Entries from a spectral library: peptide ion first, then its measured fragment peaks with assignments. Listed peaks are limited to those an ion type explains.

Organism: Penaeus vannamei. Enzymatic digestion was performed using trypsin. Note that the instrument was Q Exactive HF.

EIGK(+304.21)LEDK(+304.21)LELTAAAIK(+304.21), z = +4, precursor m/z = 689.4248
    mz:102.055 ab:7 (a1)
    mz:215.139 ab:16 (a2)
    mz:243.134 ab:9 (b2)
    mz:282.703 ab:8 (y2^2+)
    mz:305.210 ab:25 (cleaved tag)
    mz:451.316 ab:100 (y1)
    mz:564.400 ab:50 (y2)
    mz:635.439 ab:19 (y3)
    mz:675.433 ab:7 (int K(+304.21)LE)
    mz:706.482 ab:12 (y4)
    mz:714.444 ab:7 (b4-H2O)
    mz:752.954 ab:6 (b8-NH3^2+)
    mz:761.462 ab:7 (b8^2+)
    mz:817.997 ab:5 (b9^2+)
    mz:873.508 ab:5 (b10-H2O^2+)
    mz:882.515 ab:7 (b10^2+)
    mz:980.575 ab:5 (b12-H2O^2+)
Estimated confidence: 0.99

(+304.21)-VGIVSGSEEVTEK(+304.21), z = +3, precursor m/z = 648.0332
    mz:102.055 ab:41 (imm. E)
    mz:173.128 ab:7 (int VT-CO)
    mz:183.112 ab:10 (int VT-H2O)
    mz:199.071 ab:11 (int SE-H2O)
    mz:201.122 ab:16 (int VT)
    mz:203.102 ab:11 (int TE-CO)
    mz:217.080 ab:9 (int SE)
    mz:231.096 ab:13 (int TE)
    mz:259.090 ab:18 (int EE)
    mz:403.144 ab:7 (int GSEE)
    mz:404.276 ab:42 (b1)
    mz:451.311 ab:90 (y1)
    mz:461.293 ab:45 (b2)
    mz:546.389 ab:11 (a3)
    mz:562.346 ab:15 (y2-H2O)
    mz:574.379 ab:73 (b3)
    mz:580.350 ab:43 (y2)
    mz:673.449 ab:64 (b4)
    mz:681.401 ab:100 (y3)
    mz:760.479 ab:20 (b5)
    mz:780.470 ab:21 (y4)
    mz:817.502 ab:20 (b6)
    mz:886.518 ab:19 (b7-H2O)
    mz:904.526 ab:14 (b7)
    mz:1015.567 ab:7 (b8-H2O)
    mz:1033.568 ab:25 (b8)
    mz:1162.621 ab:45 (b9)
    mz:1164.598 ab:11 (y8-H2O)
Estimated confidence: 0.99

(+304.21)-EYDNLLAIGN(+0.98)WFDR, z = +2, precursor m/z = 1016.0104
    mz:136.075 ab:5 (imm. Y)
    mz:159.092 ab:4 (imm. W)
    mz:175.119 ab:37 (y1)
    mz:406.256 ab:4 (a1)
    mz:434.251 ab:36 (b1)
    mz:437.211 ab:4 (y3)
    mz:569.326 ab:4 (a2)
    mz:597.316 ab:7 (b2)
    mz:606.268 ab:4 (y4-NH3)
    mz:623.293 ab:100 (y4)
    mz:712.342 ab:20 (b3)
    mz:720.308 ab:4 (y5-H2O)
    mz:721.297 ab:5 (y5-NH3)
    mz:738.313 ab:6 (y5)
    mz:795.341 ab:11 (y6)
    mz:826.385 ab:16 (b4)
    mz:908.416 ab:5 (y7)
    mz:911.476 ab:6 (a5)
    mz:939.468 ab:15 (b5)
    mz:979.461 ab:10 (y8)
    mz:1007.499 ab:4 (precursor-NH3^2+)
    mz:1052.553 ab:14 (b6)
    mz:1092.548 ab:6 (y9)
    mz:1123.590 ab:13 (b7)
    mz:1236.674 ab:5 (b8)
    mz:1319.673 ab:9 (y11)
    mz:1408.725 ab:6 (b10)
    mz:1597.772 ab:6 (y13)
Estimated confidence: 0.99